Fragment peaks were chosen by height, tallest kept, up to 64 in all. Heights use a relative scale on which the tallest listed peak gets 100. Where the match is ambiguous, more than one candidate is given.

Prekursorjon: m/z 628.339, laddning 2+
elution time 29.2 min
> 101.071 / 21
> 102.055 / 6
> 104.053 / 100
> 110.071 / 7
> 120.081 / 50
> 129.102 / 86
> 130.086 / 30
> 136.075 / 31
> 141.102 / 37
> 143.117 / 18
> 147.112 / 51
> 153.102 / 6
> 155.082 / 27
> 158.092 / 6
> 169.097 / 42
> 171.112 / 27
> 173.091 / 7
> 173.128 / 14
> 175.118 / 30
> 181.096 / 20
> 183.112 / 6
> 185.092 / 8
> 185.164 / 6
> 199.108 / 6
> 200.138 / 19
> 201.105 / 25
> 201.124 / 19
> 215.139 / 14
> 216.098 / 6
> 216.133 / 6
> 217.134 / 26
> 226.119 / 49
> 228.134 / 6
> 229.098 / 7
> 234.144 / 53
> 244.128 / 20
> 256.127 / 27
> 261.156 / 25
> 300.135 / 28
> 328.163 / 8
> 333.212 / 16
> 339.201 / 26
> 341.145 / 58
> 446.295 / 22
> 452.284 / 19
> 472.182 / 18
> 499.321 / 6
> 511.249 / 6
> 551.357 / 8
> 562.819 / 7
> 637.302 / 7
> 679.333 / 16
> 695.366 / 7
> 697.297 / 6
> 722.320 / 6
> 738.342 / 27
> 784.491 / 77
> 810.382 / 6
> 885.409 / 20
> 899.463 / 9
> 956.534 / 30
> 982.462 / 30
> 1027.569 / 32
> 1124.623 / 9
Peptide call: MPAGDPQILVSK 99%
Modifications: none; Molecular formula: C55H94N14O17S; Monoisotopic mass: 1254.6642 Da; Cleavages seen: 9 of 11; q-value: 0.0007; Source protein: Uncharacterized protein (PCOR1329_LOCUS54839, A0ABN9V5W4); Precursor neutral mass: 1254.663 Da
Annotated peaks: {"101.071": "imm Q", "104.053": "imm M", "129.102": "y1-H2O", "130.086": "y1-NH3", "147.112": "y1", "201.105": "a2", "216.133": "y2-H2O", "226.119": "int PAG", "229.098": "b2", "234.144": "y2", "300.135": "b3", "333.212": "y3", "339.201": "int PQI", "341.145": "int DPQ", "446.295": "y4", "452.284": "int PQIL", "472.182": "b5", "562.819": "y11++", "697.297": "b7", "784.491": "y7", "810.382": "b8", "956.534": "y9", "1027.569": "y10", "1124.623": "y11"}

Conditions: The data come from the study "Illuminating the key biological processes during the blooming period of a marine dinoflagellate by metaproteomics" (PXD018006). Origin (species): Prorocentrum donghaiense. Experimental condition: material: cells (field phytoplankton); setting: coastal sea, dinoflagellate bloom area; extract: tryptic peptides, high-pH reversed-phase fraction. The protease used was trypsin. Fragmentation was carried out by HCD, with Q Exactive HF as the instrument.